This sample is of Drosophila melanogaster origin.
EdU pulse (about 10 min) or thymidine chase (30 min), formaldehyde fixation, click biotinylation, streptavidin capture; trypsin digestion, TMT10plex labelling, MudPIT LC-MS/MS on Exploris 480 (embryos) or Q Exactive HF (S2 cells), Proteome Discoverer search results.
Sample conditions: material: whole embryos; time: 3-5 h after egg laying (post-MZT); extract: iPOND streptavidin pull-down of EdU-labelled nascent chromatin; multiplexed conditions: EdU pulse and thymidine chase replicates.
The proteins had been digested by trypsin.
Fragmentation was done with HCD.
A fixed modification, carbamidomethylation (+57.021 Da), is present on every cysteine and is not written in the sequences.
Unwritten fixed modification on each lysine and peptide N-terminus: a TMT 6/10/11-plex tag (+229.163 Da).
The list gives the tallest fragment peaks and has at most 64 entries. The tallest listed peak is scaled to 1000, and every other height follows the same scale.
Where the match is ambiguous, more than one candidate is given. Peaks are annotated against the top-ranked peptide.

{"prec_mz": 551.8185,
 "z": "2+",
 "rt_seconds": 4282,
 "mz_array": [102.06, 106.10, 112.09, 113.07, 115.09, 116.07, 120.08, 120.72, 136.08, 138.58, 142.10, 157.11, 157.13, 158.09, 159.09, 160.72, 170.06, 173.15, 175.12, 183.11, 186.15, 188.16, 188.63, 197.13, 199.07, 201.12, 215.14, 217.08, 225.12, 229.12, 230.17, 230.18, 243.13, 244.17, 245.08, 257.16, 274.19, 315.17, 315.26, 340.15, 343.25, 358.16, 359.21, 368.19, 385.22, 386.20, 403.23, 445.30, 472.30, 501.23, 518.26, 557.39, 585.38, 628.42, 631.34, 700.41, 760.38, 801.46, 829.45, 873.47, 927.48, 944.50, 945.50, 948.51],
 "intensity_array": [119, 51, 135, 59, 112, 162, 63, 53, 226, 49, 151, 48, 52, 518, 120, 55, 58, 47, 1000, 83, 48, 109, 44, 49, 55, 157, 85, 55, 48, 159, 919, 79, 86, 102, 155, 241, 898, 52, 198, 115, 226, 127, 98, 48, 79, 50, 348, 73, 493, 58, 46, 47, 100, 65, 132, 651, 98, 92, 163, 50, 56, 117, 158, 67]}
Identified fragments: 175.12 -> y1 | 230.17 -> whole tag | 274.19 -> y2 | 700.41 -> b4 | 158.09 -> y1-17 | 472.30 -> b2 | 403.23 -> y3 | 257.16 -> y2-17 | 343.25 -> b1 | 315.26 -> a1 | 829.45 -> b5 | 229.12 -> internal-LD | 201.12 -> internal-LD-28 | 245.08 -> internal-DE | 112.09 -> immonium R-17 | 631.34 -> y5 | 358.16 -> internal-ELD | 102.06 -> immonium E | 340.15 -> internal-ELD-18 | 585.38 -> b3 | 760.38 -> y6 | 801.46 -> a5 | 243.13 -> internal-EL | 215.14 -> internal-EL-28 | 385.22 -> y3-18 | 501.23 -> y4-17 | 217.08 -> internal-DE-28 | 386.20 -> y3-17 | 157.11 -> y1-18 | 225.12 -> internal-EL-18 | 557.39 -> a3 | 518.26 -> y4
Top hit: IELDEVR (99%)
Chemical formula: C45[13C]4H84N11[15N]O16
Calculated monoisotopic mass: 1101.6233 Da
Precursor error: -0.8 ppm
Share of listed intensity explained: 75%
Cleavages seen: 6 of 6
From protein: Isoleucine--tRNA ligase, cytoplasmic (IleRS, Q8MSW0)
Species: Drosophila melanogaster
Observed mass: 1101.622 Da
Residues the ladder does not order: none